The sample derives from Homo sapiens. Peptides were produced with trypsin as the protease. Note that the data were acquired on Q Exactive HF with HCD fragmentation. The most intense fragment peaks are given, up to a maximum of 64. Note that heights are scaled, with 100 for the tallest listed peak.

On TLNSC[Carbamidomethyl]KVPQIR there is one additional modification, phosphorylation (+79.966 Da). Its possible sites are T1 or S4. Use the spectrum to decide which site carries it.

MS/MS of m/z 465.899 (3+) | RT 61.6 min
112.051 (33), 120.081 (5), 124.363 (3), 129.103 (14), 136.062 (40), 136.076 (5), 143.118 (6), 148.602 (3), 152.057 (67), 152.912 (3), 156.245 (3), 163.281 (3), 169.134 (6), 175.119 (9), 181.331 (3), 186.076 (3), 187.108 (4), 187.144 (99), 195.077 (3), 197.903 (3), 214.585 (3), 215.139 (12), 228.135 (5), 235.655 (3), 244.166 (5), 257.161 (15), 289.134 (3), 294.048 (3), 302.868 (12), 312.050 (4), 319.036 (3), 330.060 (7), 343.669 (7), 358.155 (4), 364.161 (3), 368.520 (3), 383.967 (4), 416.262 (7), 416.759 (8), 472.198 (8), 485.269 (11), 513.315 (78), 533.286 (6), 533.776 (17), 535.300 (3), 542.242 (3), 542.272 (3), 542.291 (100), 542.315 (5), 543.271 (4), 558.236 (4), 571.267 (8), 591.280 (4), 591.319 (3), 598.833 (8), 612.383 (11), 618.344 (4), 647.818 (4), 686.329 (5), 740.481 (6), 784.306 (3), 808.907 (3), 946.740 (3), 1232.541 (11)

Modification at S4 explains b2 at 215.139, y9++ at 591.280 and y10++ at 647.818; modification at T1 does not. Result: site S4, TLNS[Phospho]C[Carbamidomethyl]KVPQIR.

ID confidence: very strong
Peak annotations: 175.119: y1 | 187.144: a2 | 215.139: b2 | 228.135: LN internal | 257.161: y4++ | 289.134: C[Carbamidomethyl]K internal | 343.669: b6-H3PO4++ | 416.262: y3 | 485.269: y8-H3PO4++ | 513.315: y4 | 542.291: y9-H3PO4++ | 558.236: b5-H3PO4 | 591.280: y9++ | 598.833: y10-H3PO4++ | 612.383: y5 | 647.818: y10++ | 686.329: b6-H3PO4 | 740.481: y6 | 784.306: b6